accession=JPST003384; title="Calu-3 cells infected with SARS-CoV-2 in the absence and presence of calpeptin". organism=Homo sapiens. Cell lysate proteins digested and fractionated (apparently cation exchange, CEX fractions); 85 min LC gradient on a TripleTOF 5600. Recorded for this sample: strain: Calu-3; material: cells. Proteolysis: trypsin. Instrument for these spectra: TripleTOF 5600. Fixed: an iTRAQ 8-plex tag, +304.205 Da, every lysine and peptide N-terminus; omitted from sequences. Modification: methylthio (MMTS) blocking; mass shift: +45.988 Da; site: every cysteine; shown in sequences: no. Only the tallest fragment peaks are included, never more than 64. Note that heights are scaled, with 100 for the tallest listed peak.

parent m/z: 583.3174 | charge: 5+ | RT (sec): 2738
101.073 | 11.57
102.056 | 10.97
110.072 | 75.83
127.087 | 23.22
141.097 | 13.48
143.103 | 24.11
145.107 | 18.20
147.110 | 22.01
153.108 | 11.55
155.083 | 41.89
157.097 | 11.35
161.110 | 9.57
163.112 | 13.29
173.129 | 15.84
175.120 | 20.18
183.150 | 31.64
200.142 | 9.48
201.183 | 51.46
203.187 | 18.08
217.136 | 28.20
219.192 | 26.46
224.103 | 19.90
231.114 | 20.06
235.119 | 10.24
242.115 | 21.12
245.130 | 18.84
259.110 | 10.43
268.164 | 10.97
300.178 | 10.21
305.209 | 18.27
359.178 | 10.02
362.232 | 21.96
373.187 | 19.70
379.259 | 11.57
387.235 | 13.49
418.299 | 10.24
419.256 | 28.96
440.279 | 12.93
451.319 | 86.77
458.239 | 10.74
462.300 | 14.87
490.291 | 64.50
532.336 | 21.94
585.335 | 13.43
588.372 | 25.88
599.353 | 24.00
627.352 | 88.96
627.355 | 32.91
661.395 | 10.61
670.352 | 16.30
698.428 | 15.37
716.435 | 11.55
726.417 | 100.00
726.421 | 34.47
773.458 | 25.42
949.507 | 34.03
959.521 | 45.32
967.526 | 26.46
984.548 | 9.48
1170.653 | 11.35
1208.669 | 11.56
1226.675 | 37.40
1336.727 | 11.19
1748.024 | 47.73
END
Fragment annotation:
102.056,imm. E
110.072,imm. H
127.087,int(PG-CO)
155.083,int(PG)
157.097,int(VG)
224.103,int(PGS-H2O)
242.115,int(PGS)
245.130,int(PF)
268.164,int(GPL)
362.232,b1
373.187,int(PFQ)
387.235,y5(2+)
451.319,y1
462.300,a2
490.291,b2
585.335,y9(2+)
588.372,y2
599.353,a3
627.352,b3
670.352,b10(2+)
698.428,y4-H2O
716.435,y4
726.421,b4
773.458,y5
949.507,b7-H2O
959.521,y7
967.526,b7
1208.669,y10-H2O
1226.675,y10
Peptide call: GQHVPGSPFQFTVGPLGEGGAHK
Confidence: 99%
Modifications: only the fixed ones; Theoretical neutral mass: 2911.5554 Da; Bond coverage: 13 of 22; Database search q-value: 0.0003; Precursor neutral mass: 2911.551 Da